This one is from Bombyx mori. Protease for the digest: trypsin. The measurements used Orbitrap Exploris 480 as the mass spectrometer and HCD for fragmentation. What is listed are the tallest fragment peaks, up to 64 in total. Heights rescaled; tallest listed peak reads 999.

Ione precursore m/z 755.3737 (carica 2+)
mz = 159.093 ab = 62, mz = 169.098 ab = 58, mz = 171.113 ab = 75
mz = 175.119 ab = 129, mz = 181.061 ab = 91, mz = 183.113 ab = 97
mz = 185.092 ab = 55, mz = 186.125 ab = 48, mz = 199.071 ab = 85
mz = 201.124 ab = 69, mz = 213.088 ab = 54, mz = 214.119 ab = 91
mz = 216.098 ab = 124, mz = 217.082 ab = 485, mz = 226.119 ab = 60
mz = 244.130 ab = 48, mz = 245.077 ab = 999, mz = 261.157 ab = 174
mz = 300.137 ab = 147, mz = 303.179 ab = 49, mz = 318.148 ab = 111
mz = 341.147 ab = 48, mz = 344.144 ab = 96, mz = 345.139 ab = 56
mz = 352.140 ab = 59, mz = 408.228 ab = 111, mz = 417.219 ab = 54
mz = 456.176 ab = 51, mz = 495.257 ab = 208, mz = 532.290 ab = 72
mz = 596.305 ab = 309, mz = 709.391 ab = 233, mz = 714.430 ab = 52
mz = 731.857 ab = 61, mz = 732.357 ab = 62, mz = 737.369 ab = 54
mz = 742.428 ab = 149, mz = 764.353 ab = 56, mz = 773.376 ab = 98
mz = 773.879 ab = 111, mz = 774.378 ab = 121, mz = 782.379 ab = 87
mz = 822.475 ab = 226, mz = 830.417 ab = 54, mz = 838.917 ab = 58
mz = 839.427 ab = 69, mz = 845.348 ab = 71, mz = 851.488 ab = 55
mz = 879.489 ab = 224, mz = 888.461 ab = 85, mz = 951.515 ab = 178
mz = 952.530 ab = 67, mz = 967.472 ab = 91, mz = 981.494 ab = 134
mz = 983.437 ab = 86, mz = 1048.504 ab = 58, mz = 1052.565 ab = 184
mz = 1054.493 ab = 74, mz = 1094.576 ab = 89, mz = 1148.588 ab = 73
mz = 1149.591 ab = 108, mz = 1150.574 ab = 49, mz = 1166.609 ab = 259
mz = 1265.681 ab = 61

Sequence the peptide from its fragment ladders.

Precursor m/z 755.3737 at 2+ works out to 1508.733 Da neutral mass.

y ladder from the C-terminus, baseline water + proton = 19.018:
y2 261.157: +242.139 = a gap that may be E + L/I, or K + N (this step gives no order)
y3 408.228: +147.071 = F
y4 495.257: +87.029 = S
y5 596.305: +101.048 = T
y6 709.391: +113.086 = L/I
y7 822.475: +113.084 = L/I
y8 951.515: +129.040 = E
y9 1052.565: +101.050 = T
y10 1166.609: +114.044 = N
y11 1265.681: +99.072 = V
End of the y ladder to MH+: 244.06 = a gap that may be D + E (this step gives no order)

The b series is read from the N-terminus and starts from a proton (1.007):
b2 245.077: +244.070 = a gap that may be D + E, or M(+15.99) + P (this step gives no order)
b3 344.144: +99.067 = V

Together the steps give [244.070 Da]VNTELLTSF[242.139 Da], with each open stretch written as its mass. Leu and Ile weigh the same, so both are written L.

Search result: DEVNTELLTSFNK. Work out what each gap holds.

Gap 244.070 -> DE (244.070)
Gap 242.139 -> NK (242.138)
The peptide's calculated mass is 1508.736 Da.

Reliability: very high
Assignments: 186.125 = internal VN-CO, 214.119 = internal VN, 216.098 = internal NT, 217.082 = a(2), 244.130 = y(2)-NH3, 245.077 = b(2), 261.157 = y(2), 344.144 = b(3), 345.139 = internal NTE, 408.228 = y(3), 495.257 = y(4), 596.305 = y(5), 709.391 = y(6), 822.475 = y(7), 951.515 = y(8), 1052.565 = y(9), 1148.588 = y(10)-H2O, 1149.591 = y(10)-NH3, 1166.609 = y(10), 1265.681 = y(11)